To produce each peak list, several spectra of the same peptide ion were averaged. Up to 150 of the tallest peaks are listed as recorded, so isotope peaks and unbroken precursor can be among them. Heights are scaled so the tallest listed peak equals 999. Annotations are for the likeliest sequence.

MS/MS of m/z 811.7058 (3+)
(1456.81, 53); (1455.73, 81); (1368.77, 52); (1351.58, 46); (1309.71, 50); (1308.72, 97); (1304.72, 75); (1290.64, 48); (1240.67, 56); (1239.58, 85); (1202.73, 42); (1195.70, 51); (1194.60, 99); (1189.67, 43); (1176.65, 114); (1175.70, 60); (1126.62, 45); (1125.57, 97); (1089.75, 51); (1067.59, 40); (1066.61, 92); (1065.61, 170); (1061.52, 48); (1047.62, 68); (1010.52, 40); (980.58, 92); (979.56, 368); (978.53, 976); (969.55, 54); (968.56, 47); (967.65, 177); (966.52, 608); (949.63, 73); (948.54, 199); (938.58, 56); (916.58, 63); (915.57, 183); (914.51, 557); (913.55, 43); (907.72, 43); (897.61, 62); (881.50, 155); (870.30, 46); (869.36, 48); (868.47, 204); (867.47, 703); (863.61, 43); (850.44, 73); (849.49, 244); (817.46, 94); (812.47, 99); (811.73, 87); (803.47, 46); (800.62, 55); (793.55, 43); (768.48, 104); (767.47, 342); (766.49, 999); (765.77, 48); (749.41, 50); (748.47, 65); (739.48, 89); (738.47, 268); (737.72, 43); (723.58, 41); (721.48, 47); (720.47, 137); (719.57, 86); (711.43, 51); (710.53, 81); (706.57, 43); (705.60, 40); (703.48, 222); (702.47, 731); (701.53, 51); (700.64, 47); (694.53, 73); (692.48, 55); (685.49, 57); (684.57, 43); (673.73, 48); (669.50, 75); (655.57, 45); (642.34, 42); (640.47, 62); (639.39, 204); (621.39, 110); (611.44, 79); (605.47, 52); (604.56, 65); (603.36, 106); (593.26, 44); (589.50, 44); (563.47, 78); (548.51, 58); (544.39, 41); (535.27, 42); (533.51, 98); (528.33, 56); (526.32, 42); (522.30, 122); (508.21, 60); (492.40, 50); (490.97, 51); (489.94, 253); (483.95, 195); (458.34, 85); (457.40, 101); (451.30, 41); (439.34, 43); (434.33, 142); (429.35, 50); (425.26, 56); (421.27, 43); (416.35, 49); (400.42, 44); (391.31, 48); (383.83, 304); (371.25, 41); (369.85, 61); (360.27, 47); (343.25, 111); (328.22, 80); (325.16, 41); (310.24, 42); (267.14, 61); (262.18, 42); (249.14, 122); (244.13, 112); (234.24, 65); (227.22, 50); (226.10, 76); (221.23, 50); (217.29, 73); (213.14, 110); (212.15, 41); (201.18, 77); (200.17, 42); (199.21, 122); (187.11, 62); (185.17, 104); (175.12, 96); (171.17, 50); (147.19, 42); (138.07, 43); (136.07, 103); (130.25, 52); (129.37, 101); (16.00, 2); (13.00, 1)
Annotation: y6 at 766.49 | y8 at 978.53 | b8 at 867.47 | b9 at 966.52 | y8 13C at 979.56 | y6 13C at 767.47 | y6++ at 383.83 | b7 at 738.47 | y8++ at 489.94 | b8-H2O at 849.49 | b8 13C at 868.47 | b6 at 639.39 | b9-H2O at 948.54 | b9++ at 483.95 | b9 13C at 967.65 | b10 or b19++ at 1065.61 | y7 at 881.50 | b8++ or y3-NH3 at 434.33 | b7-H2O at 720.47 | b2-H2O at 249.14 | y4 at 522.30 | b11-H2O at 1176.65 | b6-H2O at 621.39 | b11 at 1194.60 | b10++ at 533.51 | y9 at 1125.57 | b12 at 1308.72 | y1 at 175.12 | b7 13C at 739.48 | b13-H2O++ at 719.57 | y10 at 1239.58 | b13 at 1455.73 | y5 at 669.50 | b9-H2O 13C at 949.63 | b8-H2O 13C at 850.44 | y6-H2O at 748.47 | b6 13C at 640.47 | b2 at 267.14 | y10 13C at 1240.67 | b13 13C at 1456.81 | y11 at 1368.77 | b11 13C at 1195.70 | b12 13C at 1309.71 | b12-H2O at 1290.64 | b7-H2O 13C at 721.48 | y9 13C at 1126.62 | b4 at 439.34 | b4-H2O at 421.27 | b5 at 526.32 | y3 at 451.30
Match: EHGDSLVEVVENFPDPFAM[+15.9949]ER
Estimated confidence: 99%
Calculated mass: 2432.0954 Da
Cleavages seen: 17 of 20
Order taken from the database: E1-H2, G3-D4, M19-E20

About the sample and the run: The specimen is from Zea mays. Fragmentation mode: HCD. Fragments were measured at unit resolution, so match them within 0.5 m/z.